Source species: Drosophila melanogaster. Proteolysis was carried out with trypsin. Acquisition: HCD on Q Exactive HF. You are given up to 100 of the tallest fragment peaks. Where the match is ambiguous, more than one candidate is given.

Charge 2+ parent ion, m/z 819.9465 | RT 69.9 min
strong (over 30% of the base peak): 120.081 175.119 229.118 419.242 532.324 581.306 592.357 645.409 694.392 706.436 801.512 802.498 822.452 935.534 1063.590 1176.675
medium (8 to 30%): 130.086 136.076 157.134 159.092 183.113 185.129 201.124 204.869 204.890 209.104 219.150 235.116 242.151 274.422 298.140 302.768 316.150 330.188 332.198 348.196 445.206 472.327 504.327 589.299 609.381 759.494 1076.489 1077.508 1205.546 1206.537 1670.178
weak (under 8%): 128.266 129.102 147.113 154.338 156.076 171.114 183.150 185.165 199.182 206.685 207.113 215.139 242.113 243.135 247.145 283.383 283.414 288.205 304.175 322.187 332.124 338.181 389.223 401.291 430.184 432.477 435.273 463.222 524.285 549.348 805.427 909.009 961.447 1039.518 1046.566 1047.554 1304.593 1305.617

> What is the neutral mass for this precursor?
A neutral mass of 1637.878 Da follows from (m/z − 1.00728) × 2.

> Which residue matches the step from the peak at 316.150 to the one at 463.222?
A residue mass of 147.068, that of phenylalanine (F), matches the observed gap of 147.072.

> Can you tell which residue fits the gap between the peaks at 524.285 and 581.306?
The separation is 57.021, consistent with glycine (G) at residue mass 57.021.

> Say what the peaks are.
175.12 (y1+), 338.18 (y2+), 524.29 (y4+), 581.31 (y5+), 694.39 (y6+), 822.45 (y7+), 935.53 (y8+), 1063.59 (y9+), 1176.68 (y10+), 229.12 (b2+), 316.15 (b3+), 463.22 (b4+), 419.24 (y3-H2O+), 805.43 (y7-NH3+), 1046.57 (y9-NH3+), 298.14 (b3-H2O+), 445.21 (b4-H2O+), 201.12 (a2+), 348.20 (internal-SFL), 120.08 (immonium F), 136.08 (immonium Y)

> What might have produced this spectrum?
1) LDSFLQLQLGSVYR, probability 99%

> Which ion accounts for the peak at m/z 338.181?
What appears at m/z 338.181 is y2+, namely the last 2 residues (YR), charge 1+.

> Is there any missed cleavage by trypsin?
Missed sites: 0.